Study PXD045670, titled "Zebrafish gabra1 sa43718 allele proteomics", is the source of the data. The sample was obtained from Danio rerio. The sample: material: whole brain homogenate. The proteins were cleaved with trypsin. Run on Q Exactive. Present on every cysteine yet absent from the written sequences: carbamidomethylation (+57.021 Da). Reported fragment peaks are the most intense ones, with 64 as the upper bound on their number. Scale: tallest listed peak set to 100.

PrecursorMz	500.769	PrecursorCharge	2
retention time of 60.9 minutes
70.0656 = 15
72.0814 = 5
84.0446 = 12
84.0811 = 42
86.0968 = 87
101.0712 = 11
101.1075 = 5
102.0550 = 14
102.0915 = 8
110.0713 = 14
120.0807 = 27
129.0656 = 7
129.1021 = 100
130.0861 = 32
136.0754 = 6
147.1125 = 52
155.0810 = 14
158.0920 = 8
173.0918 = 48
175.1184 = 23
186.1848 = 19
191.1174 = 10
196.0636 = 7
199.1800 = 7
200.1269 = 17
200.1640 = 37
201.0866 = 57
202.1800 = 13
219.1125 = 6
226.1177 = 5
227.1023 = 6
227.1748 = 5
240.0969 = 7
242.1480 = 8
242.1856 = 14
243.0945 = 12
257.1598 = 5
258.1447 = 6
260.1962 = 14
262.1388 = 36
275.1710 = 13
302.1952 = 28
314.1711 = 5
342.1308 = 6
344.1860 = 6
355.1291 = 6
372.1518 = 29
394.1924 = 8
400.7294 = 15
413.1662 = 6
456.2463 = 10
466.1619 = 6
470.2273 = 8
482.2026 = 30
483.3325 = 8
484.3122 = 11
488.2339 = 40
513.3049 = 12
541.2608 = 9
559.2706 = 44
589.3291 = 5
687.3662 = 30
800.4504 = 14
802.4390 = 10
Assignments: y(1) +K (147.11), y(2) +D (262.14), y(4) +PE (488.23), y(5) +A (559.27), y(6) +K (687.37), y(6)²⁺ (344.19), y(7) +I (800.45), y(7)²⁺ (400.73), b(2) +AE (201.09), b(3) +I (314.17), b(5) +KA (513.30), y(1)-H2O (129.10), y(1)-NH3 (130.09), y(4)-H2O (470.23), y(5)-H2O (541.26), y(8)-H2O²⁺ (456.25), a(2) (173.09), internal PE (227.10), internal IK (242.19), internal PED (342.13), internal APED (413.17), Imm-P (70.07), Imm-E-H2O (84.04), Imm-K-NH3 (84.08), Imm-L/I (86.10), Imm-K (101.11), Imm-E (102.06)
Potential peptides:
1. AEIKAPEDK 0.99
Modified residues: none; Chemical formula: C43H73N11O16; Calculated mass: 999.5237 Da; Source protein: ATP synthase subunit gamma (atp5f1c, A0A8M1P526); Residues: 75-83; Residues whose order the peaks leave open: A1-E2, P6-E7